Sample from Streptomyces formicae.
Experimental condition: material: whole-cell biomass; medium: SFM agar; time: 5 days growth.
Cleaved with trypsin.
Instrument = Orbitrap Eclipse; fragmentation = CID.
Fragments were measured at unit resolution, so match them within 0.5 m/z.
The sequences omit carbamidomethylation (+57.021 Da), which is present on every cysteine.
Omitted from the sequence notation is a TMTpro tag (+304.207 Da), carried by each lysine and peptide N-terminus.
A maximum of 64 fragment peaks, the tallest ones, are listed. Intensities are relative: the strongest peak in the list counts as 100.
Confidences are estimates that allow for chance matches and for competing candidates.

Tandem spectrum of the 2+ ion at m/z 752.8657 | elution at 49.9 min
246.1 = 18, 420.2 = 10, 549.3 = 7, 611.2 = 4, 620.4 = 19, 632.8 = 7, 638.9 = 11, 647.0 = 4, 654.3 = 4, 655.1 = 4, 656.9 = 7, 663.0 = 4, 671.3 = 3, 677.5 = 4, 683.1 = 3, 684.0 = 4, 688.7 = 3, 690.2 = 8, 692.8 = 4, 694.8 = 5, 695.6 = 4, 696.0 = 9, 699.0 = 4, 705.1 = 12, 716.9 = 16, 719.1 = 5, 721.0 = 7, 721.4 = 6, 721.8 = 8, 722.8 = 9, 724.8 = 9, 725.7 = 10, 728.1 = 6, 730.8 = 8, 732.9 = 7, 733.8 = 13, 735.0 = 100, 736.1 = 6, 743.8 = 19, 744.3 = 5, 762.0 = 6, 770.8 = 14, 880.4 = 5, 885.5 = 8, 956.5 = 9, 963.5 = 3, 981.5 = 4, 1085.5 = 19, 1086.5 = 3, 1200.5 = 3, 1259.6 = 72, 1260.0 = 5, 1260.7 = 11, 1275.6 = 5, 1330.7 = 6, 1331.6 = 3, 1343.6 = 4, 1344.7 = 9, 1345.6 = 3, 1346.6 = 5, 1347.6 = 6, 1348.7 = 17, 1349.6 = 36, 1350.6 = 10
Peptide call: DEAPYTYDAR
Probability: 99%
PTMs: only the fixed ones
Theoretical neutral mass: 1503.7166 Da
Mass error: +0.1 ppm
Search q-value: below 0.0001
Measured neutral mass: 1503.717 Da
Explained peaks: 246.1 y2 | 420.2 b1 | 549.3 b2 | 620.4 b3 | 743.8 p-H2O²⁺ | 880.4 b5 | 885.5 y7 | 956.5 y8 | 963.5 b6-H2O | 981.5 b6 | 1085.5 y9 | 1086.5 y9 13C | 1259.6 b8 | 1330.7 b9 | 1331.6 b9 13C